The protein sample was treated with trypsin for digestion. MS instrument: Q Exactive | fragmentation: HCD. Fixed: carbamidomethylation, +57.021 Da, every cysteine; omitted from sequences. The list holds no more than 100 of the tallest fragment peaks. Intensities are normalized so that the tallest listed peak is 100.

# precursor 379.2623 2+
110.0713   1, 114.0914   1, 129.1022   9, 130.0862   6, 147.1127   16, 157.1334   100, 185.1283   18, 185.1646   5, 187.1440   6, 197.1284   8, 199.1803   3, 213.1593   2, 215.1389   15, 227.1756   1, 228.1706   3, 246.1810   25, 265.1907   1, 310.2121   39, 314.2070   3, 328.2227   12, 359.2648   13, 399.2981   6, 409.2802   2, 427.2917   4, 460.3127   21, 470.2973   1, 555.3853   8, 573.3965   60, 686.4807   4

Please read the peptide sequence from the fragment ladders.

Neutral precursor mass: 756.510 Da, from m/z 379.2623 at charge 2+.

y fragments, read from the C-terminus, starting with one water and one proton (19.018):
y1 147.1127: +128.0949 = K
y2 246.1810: +99.0683 = V
y3 359.2648: +113.0838 = L/I
y4 460.3127: +101.0479 = T
y5 573.3965: +113.0838 = L/I
y6 686.4807: +113.0842 = L/I
MH+ minus the last y ion: 71.04 = A

The matched peptide reads AILTLVK and has a calculated mass of 756.511 Da. The mass differences alone cannot distinguish L from I.

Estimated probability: 0.99
Assigned peaks: {"147.11": "y1", "246.18": "y2", "359.26": "y3", "460.31": "y4", "573.40": "y5", "686.48": "y6", "185.13": "b2", "129.10": "y1-H2O", "130.09": "y1-NH3", "228.17": "y2-H2O", "555.39": "y5-H2O", "157.13": "a2", "185.16": "internal LV-CO", "187.14": "internal LT-CO", "197.13": "internal LT-H2O", "199.18": "internal IL-CO", "213.16": "internal LV", "215.14": "internal LT", "227.18": "internal IL", "310.21": "internal ILT-H2O", "314.21": "internal TLV", "328.22": "internal ILT", "427.29": "internal LTLV"}